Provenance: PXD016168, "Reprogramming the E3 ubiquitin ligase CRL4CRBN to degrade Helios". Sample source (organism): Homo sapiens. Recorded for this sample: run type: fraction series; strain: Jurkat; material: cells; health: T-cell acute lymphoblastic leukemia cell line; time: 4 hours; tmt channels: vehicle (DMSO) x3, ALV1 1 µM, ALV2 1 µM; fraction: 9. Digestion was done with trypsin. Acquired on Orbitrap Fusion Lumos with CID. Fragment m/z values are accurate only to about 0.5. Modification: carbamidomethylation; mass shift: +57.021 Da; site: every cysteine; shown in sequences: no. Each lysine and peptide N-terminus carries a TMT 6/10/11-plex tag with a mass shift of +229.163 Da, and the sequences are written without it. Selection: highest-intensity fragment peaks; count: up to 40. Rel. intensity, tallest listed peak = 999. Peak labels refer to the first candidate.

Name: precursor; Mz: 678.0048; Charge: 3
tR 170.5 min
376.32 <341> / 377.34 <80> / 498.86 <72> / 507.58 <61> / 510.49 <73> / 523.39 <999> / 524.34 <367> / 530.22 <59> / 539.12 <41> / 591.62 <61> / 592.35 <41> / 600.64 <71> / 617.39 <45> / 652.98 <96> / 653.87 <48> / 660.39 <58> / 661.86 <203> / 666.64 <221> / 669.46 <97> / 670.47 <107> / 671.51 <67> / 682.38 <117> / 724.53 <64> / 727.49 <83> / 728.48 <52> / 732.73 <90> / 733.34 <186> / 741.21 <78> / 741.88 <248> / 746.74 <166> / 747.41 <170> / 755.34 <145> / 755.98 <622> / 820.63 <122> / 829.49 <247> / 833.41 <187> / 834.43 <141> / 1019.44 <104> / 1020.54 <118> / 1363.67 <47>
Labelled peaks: [(523.39, "y2+"), (524.34, "y2+ 13C"), (376.32, "y1+"), (833.41, "b5+"), (755.34, "b11++"), (670.47, "y3+"), (1019.44, "b6+"), (727.49, "y4+"), (377.34, "y1+ 13C"), (510.49, "b6++"), (600.64, "y8++"), (507.58, "y7++"), (617.39, "b3+")]
Candidates, best first: {"SWNTDWGDNGFFK": "secure"}
Molecular formula: C89[13C]8H132N20[15N]2O26
Monoisotopic mass: 2030.9892 Da
Backbone bonds with an ion: 7 of 12
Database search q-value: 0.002
Protein: Cathepsin B (CTSB, P07858)
Neutral mass: 2030.993 Da